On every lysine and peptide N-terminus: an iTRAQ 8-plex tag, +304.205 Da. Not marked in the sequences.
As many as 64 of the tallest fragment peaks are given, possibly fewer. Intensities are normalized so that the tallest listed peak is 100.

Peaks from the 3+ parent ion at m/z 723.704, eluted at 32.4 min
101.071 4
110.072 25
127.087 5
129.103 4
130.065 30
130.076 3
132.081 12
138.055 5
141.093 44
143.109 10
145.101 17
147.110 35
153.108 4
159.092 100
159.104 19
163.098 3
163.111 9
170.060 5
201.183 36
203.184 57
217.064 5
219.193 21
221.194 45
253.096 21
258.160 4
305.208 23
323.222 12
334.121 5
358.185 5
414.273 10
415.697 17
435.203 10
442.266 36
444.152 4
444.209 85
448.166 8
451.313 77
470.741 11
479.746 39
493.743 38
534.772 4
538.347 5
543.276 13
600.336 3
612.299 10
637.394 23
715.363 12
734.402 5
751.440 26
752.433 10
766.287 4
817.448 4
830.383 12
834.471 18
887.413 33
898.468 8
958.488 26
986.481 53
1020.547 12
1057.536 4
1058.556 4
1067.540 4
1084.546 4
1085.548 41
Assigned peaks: 451.313 is y1 +K | 637.394 is y2 +W | 751.440 is y3 +N | 898.468 is y4 +M(ox) | 1084.546 is y5 +W | 442.266 is b1 +H | 600.336 is b3 +GT | 715.363 is b4 +D | 358.185 is b4 2+ | 830.383 is b5 +D | 415.697 is b5 2+ | 887.413 is b6 +G | 444.209 is b6 2+ | 986.481 is b7 +V | 493.743 is b7 2+ | 1085.548 is b8 +V | 543.276 is b8 2+ | 734.402 is y3-NH3 | 834.471 is y4-CH4SO | 1020.547 is y5-CH4SO | 435.203 is b6-H2O 2+ | 1067.540 is b8-H2O | 414.273 is a1 | 958.488 is a7 | 334.121 is internal WM(ox) | 110.072 is immonium H | 159.092 is immonium W | 305.208 is cleaved tag
Potential peptides:
* HGTDDGVVWM(ox)NWK (prob. 0.99)
Formula: C83[13C]14H145N25[15N]2O27S
Calculated monoisotopic mass: 2168.0934 Da
Bond coverage: 11 of 12
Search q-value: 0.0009

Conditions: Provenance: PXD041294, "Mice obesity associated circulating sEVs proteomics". The sample was digested using trypsin. Note that the instrument was Q Exactive.